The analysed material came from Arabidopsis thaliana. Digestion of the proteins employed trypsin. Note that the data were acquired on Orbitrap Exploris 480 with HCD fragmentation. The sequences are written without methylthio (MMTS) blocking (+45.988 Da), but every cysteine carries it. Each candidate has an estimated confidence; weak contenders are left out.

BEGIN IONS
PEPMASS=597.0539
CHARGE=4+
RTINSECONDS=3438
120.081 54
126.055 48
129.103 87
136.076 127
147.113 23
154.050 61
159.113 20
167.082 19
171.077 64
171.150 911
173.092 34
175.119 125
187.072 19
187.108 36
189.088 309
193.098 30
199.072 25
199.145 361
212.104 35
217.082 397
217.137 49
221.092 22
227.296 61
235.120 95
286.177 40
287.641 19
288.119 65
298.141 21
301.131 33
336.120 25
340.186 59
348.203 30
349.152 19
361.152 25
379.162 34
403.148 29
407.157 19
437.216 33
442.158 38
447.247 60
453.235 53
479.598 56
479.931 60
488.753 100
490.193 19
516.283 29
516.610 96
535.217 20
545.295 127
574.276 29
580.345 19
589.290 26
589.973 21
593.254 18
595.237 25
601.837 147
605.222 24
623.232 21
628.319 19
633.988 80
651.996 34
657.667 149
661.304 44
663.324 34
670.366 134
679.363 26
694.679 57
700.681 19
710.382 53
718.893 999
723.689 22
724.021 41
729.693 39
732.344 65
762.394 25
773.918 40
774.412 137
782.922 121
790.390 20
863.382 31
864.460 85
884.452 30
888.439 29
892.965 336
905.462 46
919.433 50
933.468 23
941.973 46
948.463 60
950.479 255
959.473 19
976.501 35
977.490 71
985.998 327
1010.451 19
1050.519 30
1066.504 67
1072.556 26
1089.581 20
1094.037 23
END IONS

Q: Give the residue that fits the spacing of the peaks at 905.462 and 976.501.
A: It works out to 71.039, which fits alanine (A) (residue mass 71.037).

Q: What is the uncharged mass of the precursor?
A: 2384.186 Da, obtained as 4 × (m/z − 1.00728).

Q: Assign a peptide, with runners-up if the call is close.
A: VVSEADGYQPHLIAPEQGYRR (confidence 0.99)

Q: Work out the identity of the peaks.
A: 718.893 [y12^2+], 171.150 [a2], 217.082 [internal SE], 199.145 [b2], 892.965 [y15^2+], 985.998 [y17^2+], 189.088 [internal SE-CO], 950.479 [y16^2+], 657.667 [y17^3+], 601.837 [y10^2+], 774.412 [y13-NH3^2+], 670.366 [y11^2+], 545.295 [y9^2+], 136.076 [imm(Y)], 175.119 [y1], 782.922 [y13^2+], 488.753 [y8^2+], 235.120 [internal PH], 864.460 [y14^2+], 633.988 [y16^3+], 977.490 [y17-NH3^2+], 288.119 [internal SEA], 447.247 [y11^3+], 479.931 [y12^3+ 13C], 340.186 [y5^2+], 479.598 [y12^3+], 453.235 [y7^2+], 710.382 [y12-NH3^2+], 905.462 [y7], 941.973 [y16-NH3^2+], 773.918 [y13-H2O^2+], 286.177 [b3], 729.693 [y19^3+], 187.108 [internal VS], 976.501 [y8], 348.203 [internal PHL], 1050.519 [y18^2+], 884.452 [y15-NH3^2+], 193.098 [internal GY-CO], 888.439 [y7-NH3], 403.148 [internal SEAD], 679.363 [y5], 1072.556 [y9-NH3], 199.072 [internal SE-H2O], 336.120 [internal DGY], 1094.037 [y19^2+], 221.092 [internal GY], 298.141 [internal APE], 1089.581 [y9], 159.113 [internal VS-CO], 349.152 [internal GYQ], 407.157 [internal ADGY], 959.473 [y8-NH3], 187.072 [internal AD], 700.681 [y18^3+]

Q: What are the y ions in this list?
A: y1, y5, y7, y8, y9, y10, y11, y12, y13, y14, y15, y16, y17, y18 and y19.

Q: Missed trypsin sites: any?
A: No cut occurred after R20, so the count is 1.

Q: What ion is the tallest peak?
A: Ion: y12^2+. m/z: 718.893. Corresponds to the last 12 residues (PHLIAPEQGYRR), charge 2+.

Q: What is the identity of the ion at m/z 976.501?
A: The peak at m/z 976.501 is the ion y8, which here means the last 8 residues (APEQGYRR), charge 1+.